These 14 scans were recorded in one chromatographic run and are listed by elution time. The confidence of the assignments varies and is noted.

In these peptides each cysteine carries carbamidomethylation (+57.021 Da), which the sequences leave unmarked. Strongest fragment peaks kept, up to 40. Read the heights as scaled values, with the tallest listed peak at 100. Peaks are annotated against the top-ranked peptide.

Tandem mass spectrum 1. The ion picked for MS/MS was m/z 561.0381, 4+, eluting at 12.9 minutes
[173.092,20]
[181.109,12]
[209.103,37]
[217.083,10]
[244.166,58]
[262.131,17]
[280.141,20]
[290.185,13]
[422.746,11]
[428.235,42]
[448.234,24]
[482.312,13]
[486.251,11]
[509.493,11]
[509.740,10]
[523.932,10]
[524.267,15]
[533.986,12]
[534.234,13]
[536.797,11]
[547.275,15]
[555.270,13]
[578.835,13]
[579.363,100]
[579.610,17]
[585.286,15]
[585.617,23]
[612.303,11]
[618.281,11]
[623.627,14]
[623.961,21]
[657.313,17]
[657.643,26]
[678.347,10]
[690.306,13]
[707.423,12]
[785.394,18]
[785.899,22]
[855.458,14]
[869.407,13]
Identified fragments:
| m/z | ion |
|---|---|
| 181.109 | a2 |
| 209.103 | b2 |
| 262.131 | b3-18 |
| 280.141 | b3 |
| 290.185 | y5^2 |
| 422.746 | y7^2 |
| 448.234 | b5 |
| 482.312 | y4 |
| 534.234 | b11-18^2 |
| 578.835 | y10^2 |
| 579.363 | y5 |
| 678.347 | y19^3 |
| 707.423 | y6 |
Proposed sequence: HAAPAPSAKSS[Phospho]PSKHQPPPIR
Confidence: weak, 50%
Also possible: HAAPAPS[Phospho]AKSSPSKHQPPPIR (very weak, 20%); HAAPAPSAKS[Phospho]SPSKHQPPPIR (very weak, 20%)
The peaks do not settle the modification site.
Precursor neutral mass: 2240.123 Da

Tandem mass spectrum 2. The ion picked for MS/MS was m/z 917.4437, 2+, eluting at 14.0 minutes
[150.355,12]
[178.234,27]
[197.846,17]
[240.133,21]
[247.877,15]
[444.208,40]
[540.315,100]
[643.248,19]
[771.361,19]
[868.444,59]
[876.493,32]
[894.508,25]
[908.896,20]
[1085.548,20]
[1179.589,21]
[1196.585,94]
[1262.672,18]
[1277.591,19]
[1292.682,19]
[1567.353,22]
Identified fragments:
| m/z | ion |
|---|---|
| 444.208 | b4 |
| 540.315 | y5 |
| 771.361 | b14-18^2 |
| 868.444 | precursor-98^2 |
| 876.493 | y8-98 |
| 1179.589 | y11-98 |
| 1196.585 | b11-98 |
| 1277.591 | y11 |
| 1292.682 | y12-98 |
Proposed sequence: GEKELSSEPRT[Phospho]PPAQK
Confidence: weak, 60%
Also possible: GEKELSS[Phospho]EPRTPPAQK (very weak, 15%); GEKELS[Phospho]SEPRTPPAQK (very weak, 15%)
The peaks do not settle the modification site.
Precursor neutral mass: 1832.873 Da

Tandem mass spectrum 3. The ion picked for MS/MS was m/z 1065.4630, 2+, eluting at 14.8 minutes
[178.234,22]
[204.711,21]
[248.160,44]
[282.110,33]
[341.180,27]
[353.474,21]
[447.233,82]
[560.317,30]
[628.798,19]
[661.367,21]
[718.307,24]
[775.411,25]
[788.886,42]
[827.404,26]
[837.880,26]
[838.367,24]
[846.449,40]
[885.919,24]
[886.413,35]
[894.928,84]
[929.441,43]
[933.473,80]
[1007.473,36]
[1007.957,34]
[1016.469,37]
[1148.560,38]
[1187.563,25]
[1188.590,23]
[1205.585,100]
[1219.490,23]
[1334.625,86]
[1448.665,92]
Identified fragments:
| m/z | ion |
|---|---|
| 341.180 | internal-PDK |
| 447.233 | y5 |
| 560.317 | y6 |
| 661.367 | y7 |
| 775.411 | y8 |
| 788.886 | y16^2 |
| 837.880 | y17-17^2 |
| 846.449 | y9 |
| 885.919 | y18-18^2 |
| 886.413 | y18-17^2 |
| 894.928 | y18^2 |
| 929.441 | y19-98^2 |
| 933.473 | y10 |
| 1016.469 | precursor-98^2 |
| 1148.560 | y12 |
| 1187.563 | y13-18 |
| 1205.585 | y13 |
| 1334.625 | y14 |
| 1448.665 | y15 |
Proposed sequence: SSS[Phospho]PDKNEGSQSANTIGAGSR
Confidence: strong, 95%
Error: +4.3 ppm
Precursor neutral mass: 2128.911 Da

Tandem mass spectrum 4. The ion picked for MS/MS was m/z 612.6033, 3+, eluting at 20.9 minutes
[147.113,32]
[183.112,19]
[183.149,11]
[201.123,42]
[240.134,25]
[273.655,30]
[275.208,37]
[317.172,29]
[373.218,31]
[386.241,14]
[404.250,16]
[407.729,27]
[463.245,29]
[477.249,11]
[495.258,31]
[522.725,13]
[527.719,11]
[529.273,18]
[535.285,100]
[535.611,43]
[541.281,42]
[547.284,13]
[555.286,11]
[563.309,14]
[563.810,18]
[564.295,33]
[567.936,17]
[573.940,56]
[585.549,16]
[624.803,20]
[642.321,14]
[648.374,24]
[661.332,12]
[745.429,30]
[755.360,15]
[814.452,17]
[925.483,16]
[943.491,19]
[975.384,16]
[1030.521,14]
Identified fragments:
| m/z | ion |
|---|---|
| 147.113 | y1 |
| 201.123 | a2 |
| 275.208 | y2 |
| 373.218 | y6^2 |
| 386.241 | y3-18 |
| 404.250 | y3 |
| 407.729 | y7-98^2 |
| 564.295 | y10-98^2 |
| 648.374 | y5 |
| 745.429 | y6 |
| 755.360 | y13-98^2 |
| 814.452 | y7-98 |
| 943.491 | y8-98 |
| 1030.521 | y9-98 |
Proposed sequence: EVKSS[Phospho]PSES[Phospho]PLMEKK
Confidence: weak, 60%
Also possible: EVKS[Phospho]SPSES[Phospho]PLMEKK (very weak, 35%)
The peaks do not settle the modification site.
Precursor neutral mass: 1834.788 Da

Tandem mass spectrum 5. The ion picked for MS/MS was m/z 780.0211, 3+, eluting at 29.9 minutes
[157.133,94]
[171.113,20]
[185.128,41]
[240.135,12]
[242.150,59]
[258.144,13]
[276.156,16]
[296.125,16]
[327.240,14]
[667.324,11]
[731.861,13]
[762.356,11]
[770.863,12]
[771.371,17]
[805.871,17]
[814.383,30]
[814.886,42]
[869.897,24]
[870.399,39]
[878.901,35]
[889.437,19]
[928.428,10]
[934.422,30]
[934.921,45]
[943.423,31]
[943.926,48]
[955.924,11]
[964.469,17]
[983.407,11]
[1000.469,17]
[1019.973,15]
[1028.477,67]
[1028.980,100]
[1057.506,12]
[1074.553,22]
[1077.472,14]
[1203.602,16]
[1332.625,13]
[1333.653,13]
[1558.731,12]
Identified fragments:
| m/z | ion |
|---|---|
| 157.133 | a2 |
| 171.113 | internal-LG |
| 185.128 | b2 |
| 242.150 | b3 |
| 258.144 | y2-18 |
| 276.156 | y2 |
| 770.863 | y13-18^2 |
| 771.371 | y13-18^2 M+1 |
| 814.383 | y14-98^2 |
| 814.886 | y14-98^2 M+1 |
| 878.901 | y15-98^2 |
| 889.437 | y7 |
| 943.423 | y16-98^2 |
| 943.926 | y16-98^2 M+1 |
| 983.407 | y16-18^2 |
| 1028.477 | y18-98^2 |
| 1028.980 | y18-98^2 M+1 |
| 1074.553 | y9 |
| 1077.472 | y18^2 |
| 1203.602 | y10 |
| 1332.625 | y11 |
| 1558.731 | y13 |
Proposed sequence: ALGLEES[Phospho]PEEEGKAREQEEK
Confidence: very strong, 99%
Error: +1.8 ppm
Precursor neutral mass: 2337.041 Da

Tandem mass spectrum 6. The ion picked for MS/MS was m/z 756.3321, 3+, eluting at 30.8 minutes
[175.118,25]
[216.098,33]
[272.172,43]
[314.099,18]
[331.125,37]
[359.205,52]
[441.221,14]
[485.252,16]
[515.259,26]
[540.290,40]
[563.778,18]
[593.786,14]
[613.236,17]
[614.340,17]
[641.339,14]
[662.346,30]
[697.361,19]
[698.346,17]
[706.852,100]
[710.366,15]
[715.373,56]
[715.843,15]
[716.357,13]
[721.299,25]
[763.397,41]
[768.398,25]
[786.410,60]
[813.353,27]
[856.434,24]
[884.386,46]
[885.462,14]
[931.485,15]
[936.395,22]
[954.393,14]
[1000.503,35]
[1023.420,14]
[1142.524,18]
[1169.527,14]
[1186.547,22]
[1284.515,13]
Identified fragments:
| m/z | ion |
|---|---|
| 175.118 | y1 |
| 216.098 | internal-QS |
| 331.125 | internal-SQD |
| 359.205 | y3 |
| 441.221 | b4-98 |
| 515.259 | y5-98 |
| 540.290 | b5-98 |
| 593.786 | b11-98^2 |
| 613.236 | y5 |
| 641.339 | b6-98 |
| 715.373 | y7-98 |
| 715.843 | y14-98^2 |
| 721.299 | b6-18 |
| 786.410 | y8-98 |
| 813.353 | y7 |
| 856.434 | b8-98 |
| 884.386 | y8 |
| 885.462 | y9-98 |
| 936.395 | b8-18 |
| 954.393 | b8 |
| 1000.503 | y10-98 |
| 1023.420 | b9-18 |
| 1186.547 | b11-98 |
| 1284.515 | b11 |
Proposed sequence: RQSS[Phospho]VTSQSQDVASLSS[Phospho]PSR
Confidence: weak, 40%
Also possible: RQS[Phospho]SVTSQSQDVASLSS[Phospho]PSR (very weak, 30%); RQSS[Phospho]VTSQSQDVASLS[Phospho]SPSR (very weak, 15%); RQS[Phospho]SVTSQSQDVASLS[Phospho]SPSR (very weak, 10%)
The peaks do not settle the modification site.
Precursor neutral mass: 2265.974 Da

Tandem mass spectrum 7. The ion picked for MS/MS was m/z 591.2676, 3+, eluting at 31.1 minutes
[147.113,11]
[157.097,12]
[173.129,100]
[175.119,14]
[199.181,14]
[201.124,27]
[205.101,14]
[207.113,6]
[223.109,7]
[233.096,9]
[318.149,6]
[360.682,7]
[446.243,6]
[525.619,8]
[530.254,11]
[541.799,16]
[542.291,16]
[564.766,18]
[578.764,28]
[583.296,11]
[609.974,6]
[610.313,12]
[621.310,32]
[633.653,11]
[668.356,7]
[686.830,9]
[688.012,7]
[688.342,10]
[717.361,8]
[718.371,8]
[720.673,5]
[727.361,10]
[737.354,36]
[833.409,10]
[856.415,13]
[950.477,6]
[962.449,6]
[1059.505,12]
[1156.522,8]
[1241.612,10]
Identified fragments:
| m/z | ion |
|---|---|
| 147.113 | y1 |
| 173.129 | a2 |
| 201.124 | b2 |
| 205.101 | internal-TM-28 |
| 233.096 | internal-TM |
| 530.254 | y9^2 |
| 564.766 | y10-98^2 |
| 621.310 | y11-98^2 |
| 686.830 | y12-98^2 |
| 718.371 | y6 |
| 737.354 | y13-98^2 |
| 833.409 | y7 |
| 962.449 | y8 |
| 1059.505 | y9 |
| 1241.612 | y11-98 |
Proposed sequence: TVTMIS[Phospho]PEDEQKGEK
Confidence: very strong, 99%
Error: +3.5 ppm
Precursor neutral mass: 1770.781 Da

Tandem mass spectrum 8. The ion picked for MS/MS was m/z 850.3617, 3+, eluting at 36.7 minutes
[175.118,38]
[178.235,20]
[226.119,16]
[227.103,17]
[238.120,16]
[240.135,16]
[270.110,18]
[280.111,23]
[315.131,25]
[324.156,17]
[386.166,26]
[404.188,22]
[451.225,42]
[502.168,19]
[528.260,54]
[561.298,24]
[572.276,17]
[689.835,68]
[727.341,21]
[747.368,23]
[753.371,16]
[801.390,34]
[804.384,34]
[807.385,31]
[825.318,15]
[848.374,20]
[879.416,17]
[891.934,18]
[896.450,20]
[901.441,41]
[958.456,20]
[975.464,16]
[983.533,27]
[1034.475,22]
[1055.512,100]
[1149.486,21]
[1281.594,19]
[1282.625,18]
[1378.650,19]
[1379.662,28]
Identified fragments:
| m/z | ion |
|---|---|
| 175.118 | y1 |
| 227.103 | internal-PE |
| 240.135 | internal-APA |
| 315.131 | b4-18 |
| 324.156 | internal-PPE |
| 386.166 | b5-18 |
| 451.225 | y9^2 |
| 528.260 | y11^2 |
| 561.298 | y5 |
| 572.276 | b7 |
| 689.835 | y14^2 |
| 747.368 | y7 |
| 804.384 | y8 |
| 901.441 | y9 |
| 958.456 | y10 |
| 1055.512 | y11 |
| 1281.594 | y13 |
| 1378.650 | y14 |
| 1379.662 | y14 M+1 |
Proposed sequence: SSGTAPAPAS[Phospho]PS[Phospho]PPEPGPGGEAESVR
Confidence: weak, 45%
Also possible: SS[Phospho]GTAPAPAS[Phospho]PSPPEPGPGGEAESVR (very weak, 10%); SSGT[Phospho]APAPAS[Phospho]PSPPEPGPGGEAESVR (very weak, 10%); S[Phospho]SGTAPAPAS[Phospho]PSPPEPGPGGEAESVR (very weak, 10%)
The peaks do not settle the modification site.
Precursor neutral mass: 2548.063 Da

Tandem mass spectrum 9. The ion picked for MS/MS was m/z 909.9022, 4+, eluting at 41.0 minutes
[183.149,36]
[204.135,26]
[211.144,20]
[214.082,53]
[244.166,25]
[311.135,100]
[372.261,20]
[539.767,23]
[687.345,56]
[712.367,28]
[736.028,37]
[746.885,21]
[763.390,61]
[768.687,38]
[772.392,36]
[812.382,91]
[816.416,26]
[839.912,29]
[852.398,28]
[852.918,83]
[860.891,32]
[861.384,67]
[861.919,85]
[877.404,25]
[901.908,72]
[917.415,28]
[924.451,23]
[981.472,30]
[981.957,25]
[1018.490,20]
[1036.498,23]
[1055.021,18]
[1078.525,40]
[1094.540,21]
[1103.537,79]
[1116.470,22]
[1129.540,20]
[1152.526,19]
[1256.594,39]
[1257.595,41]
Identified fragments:
| m/z | ion |
|---|---|
| 539.767 | y12^2 |
| 924.451 | y10 |
| 981.472 | y11 |
| 1078.525 | y12 |
Proposed sequence: RDSDMAS[Phospho]HIQQPGGHGNPGPAPSPSPGPGPGPGASER
Confidence: very weak, 30%
Also possible: RDS[Phospho]DMASHIQQPGGHGNPGPAPSPSPGPGPGPGASER (very weak, 25%)
The peaks do not settle the modification site.
Precursor neutral mass: 3635.580 Da

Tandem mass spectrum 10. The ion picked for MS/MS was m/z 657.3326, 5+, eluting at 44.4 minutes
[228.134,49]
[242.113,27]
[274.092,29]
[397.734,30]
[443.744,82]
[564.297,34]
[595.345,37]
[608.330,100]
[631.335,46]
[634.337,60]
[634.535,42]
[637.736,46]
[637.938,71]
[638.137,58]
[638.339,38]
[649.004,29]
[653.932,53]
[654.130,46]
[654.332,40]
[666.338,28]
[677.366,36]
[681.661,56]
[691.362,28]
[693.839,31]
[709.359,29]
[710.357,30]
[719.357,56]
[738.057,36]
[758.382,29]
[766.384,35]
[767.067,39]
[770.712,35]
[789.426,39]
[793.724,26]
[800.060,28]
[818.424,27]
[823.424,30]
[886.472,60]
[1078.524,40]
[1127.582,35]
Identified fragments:
| m/z | ion |
|---|---|
| 242.113 | internal-PGS |
| 397.734 | b7-98^2 |
| 443.744 | y8^2 |
| 564.297 | y11^2 |
| 595.345 | y5 |
| 637.736 | precursor-98^5 |
| 637.938 | precursor-98^5 M+1 |
| 638.137 | precursor-98^5 M+2 |
| 638.339 | precursor-98^5 M+3 |
| 653.932 | precursor-17^5 |
| 654.130 | precursor-17^5 M+1 |
| 654.332 | precursor-17^5 M+2 |
| 681.661 | b18^3 |
| 719.357 | b19^3 |
| 770.712 | b21^3 |
| 789.426 | y7 |
| 886.472 | y8 |
| 1078.524 | b19^2 |
| 1127.582 | y11 |
Proposed sequence: LRPTRTS[Phospho]SESIYSRPGSSIPGSPGHTIYAK
Confidence: very weak, 15%
Also possible: LRPT[Phospho]RTSSESIYSRPGSSIPGSPGHTIYAK (very weak, 10%); LRPTRT[Phospho]SSESIYSRPGSSIPGSPGHTIYAK (very weak, 10%); LRPTRTSSESIY[Phospho]SRPGSSIPGSPGHTIYAK (very weak, 5%)
The peaks do not settle the modification site.
Precursor neutral mass: 3281.627 Da

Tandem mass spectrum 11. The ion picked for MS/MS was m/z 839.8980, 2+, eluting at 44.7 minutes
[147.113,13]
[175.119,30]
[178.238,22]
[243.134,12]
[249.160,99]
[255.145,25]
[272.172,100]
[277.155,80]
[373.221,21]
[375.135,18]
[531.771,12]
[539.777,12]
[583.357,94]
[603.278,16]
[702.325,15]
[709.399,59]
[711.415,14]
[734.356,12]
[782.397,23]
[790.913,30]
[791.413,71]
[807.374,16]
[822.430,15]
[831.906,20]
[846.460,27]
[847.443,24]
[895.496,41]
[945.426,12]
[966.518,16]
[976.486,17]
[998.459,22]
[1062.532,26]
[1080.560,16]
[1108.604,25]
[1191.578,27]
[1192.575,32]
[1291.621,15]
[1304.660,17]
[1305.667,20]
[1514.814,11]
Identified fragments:
| m/z | ion |
|---|---|
| 175.119 | y1 |
| 243.134 | internal-LE |
| 249.160 | a2 |
| 255.145 | y2-17 |
| 272.172 | y2 |
| 277.155 | b2 |
| 373.221 | y3 |
| 531.771 | y10-98^2 |
| 583.357 | y5 |
| 709.399 | y7-98 |
| 790.913 | precursor-98^2 |
| 807.374 | y7 |
| 846.460 | y8-98 |
| 998.459 | b9-98 |
| 1062.532 | y10-98 |
| 1191.578 | y11-98 |
| 1192.575 | y11-98 M+1 |
| 1304.660 | y12-98 |
| 1305.667 | y12-98 M+1 |
Proposed sequence: IYLESEHGS[Phospho]PLTPR
Confidence: very strong, 99%
Error: +3.0 ppm
Precursor neutral mass: 1677.781 Da

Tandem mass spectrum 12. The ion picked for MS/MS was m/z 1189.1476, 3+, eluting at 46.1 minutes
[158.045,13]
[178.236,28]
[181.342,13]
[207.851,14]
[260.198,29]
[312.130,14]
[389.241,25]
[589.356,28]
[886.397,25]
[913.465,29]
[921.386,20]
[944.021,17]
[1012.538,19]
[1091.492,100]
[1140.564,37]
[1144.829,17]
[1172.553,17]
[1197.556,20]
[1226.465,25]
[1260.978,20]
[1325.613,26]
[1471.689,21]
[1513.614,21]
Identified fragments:
| m/z | ion |
|---|---|
| 260.198 | y2 |
| 312.130 | internal-SSH |
| 389.241 | y3 |
| 589.356 | y5 |
| 1197.556 | y11-98 |
| 1226.465 | b11 |
| 1513.614 | b14 |
Proposed sequence: GQDNQDSSHQESSLQQEAGEDSVS[Phospho]S[Phospho]GETVELK
Confidence: very weak, 15%
Also possible: GQDNQDSSHQESSLQQEAGEDS[Phospho]VS[Phospho]SGETVELK (very weak, 15%); GQDNQDSSHQESSLQQEAGEDS[Phospho]VSS[Phospho]GETVELK (very weak, 15%)
The peaks do not settle the modification site.
Precursor neutral mass: 3564.421 Da

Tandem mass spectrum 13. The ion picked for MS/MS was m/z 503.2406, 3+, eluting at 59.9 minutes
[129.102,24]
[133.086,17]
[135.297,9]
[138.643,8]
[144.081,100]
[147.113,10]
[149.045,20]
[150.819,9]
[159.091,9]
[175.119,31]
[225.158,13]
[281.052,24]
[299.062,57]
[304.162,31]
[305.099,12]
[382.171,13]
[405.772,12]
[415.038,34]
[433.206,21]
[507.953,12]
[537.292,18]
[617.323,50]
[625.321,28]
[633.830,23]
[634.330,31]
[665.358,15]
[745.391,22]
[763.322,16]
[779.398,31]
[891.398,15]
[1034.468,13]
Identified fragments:
| m/z | ion |
|---|---|
| 175.119 | y1 |
| 304.162 | y2 |
| 382.171 | b5-18 |
| 617.323 | y5 |
| 745.391 | y7 |
| 763.322 | b8 |
| 891.398 | b10 |
Proposed sequence: IGGDGAEYGAEALER
Confidence: strong, 90%
Error: +3.3 ppm
Precursor neutral mass: 1506.700 Da

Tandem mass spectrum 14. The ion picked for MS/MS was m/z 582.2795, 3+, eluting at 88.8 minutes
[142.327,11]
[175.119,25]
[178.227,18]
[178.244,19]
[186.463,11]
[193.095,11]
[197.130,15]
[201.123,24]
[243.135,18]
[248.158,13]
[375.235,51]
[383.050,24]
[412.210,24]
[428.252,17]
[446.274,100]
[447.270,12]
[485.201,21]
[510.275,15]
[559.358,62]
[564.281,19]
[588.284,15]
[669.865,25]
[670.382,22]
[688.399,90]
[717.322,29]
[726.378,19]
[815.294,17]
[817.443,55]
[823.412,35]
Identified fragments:
| m/z | ion |
|---|---|
| 175.119 | y1 |
| 201.123 | internal-SI |
| 243.135 | internal-EL |
| 375.235 | y3 |
| 446.274 | y4 |
| 559.358 | y5 |
| 588.284 | b6-98 |
| 688.399 | y6 |
| 717.322 | b7-98 |
| 815.294 | b7 |
| 817.443 | y7 |
Proposed sequence: SKS[Phospho]MTAELEELASIR
Confidence: weak, 40%
Also possible: S[Phospho]KSMTAELEELASIR (very weak, 35%); SKSMT[Phospho]AELEELASIR (very weak, 20%)
The peaks do not settle the modification site.
Precursor neutral mass: 1743.817 Da

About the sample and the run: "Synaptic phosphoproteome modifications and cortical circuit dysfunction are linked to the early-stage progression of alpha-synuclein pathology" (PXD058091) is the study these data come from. The origin of the sample is Mus musculus. Cortex homogenized in ammonium bicarbonate with inhibitors, acetone precipitated, reduced/alkylated (iodoethanol), barocycler trypsin digestion, C18 desalting, PolyMAC phosphopeptide enrichment; nanoLC C18 160-min gradient, Orbitrap Fusion Lumos DDA HCD. Experimental condition: strain: C57; material: sensorimotor cortex homogenate; treatment: monomeric alpha-synuclein (control); time: 3 months post-injection; extract: phosphopeptide enrichment (PolyMAC). The digest was prepared with trypsin. Instrument and fragmentation method: Orbitrap Fusion Lumos, HCD.